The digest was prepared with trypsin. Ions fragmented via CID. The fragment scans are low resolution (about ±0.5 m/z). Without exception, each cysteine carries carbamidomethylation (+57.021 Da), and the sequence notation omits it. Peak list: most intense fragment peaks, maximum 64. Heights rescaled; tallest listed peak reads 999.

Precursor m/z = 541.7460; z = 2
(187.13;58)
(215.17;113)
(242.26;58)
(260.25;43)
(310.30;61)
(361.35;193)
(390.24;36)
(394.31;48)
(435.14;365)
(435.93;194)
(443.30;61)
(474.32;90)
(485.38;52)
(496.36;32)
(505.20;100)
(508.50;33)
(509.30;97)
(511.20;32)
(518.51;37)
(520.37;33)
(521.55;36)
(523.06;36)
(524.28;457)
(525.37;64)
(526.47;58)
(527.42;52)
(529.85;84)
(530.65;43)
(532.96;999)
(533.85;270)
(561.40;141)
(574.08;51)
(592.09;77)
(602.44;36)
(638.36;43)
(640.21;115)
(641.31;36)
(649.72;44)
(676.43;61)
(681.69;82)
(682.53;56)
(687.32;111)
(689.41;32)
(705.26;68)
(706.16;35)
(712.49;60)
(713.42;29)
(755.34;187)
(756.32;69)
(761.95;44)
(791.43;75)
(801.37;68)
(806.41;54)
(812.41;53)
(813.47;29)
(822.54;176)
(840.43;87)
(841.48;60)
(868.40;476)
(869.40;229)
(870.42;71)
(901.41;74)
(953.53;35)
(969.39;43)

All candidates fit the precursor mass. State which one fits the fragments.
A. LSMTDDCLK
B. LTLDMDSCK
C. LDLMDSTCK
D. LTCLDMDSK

B, sequence LTLDMDSCK.

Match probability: 99%
Fragment assignments:
394.31	y(3)
509.30	y(4)
640.21	y(5)
755.34	y(6)
868.40	y(7)
435.14	y(7)²⁺
969.39	y(8)
215.17	b(2)
443.30	b(4)
689.41	b(6)
310.30	b(3)-H2O
187.13	a(2)
532.96	precursor-H2O²⁺
641.31	y(5) iso1
756.32	y(6) iso1
869.40	y(7) iso1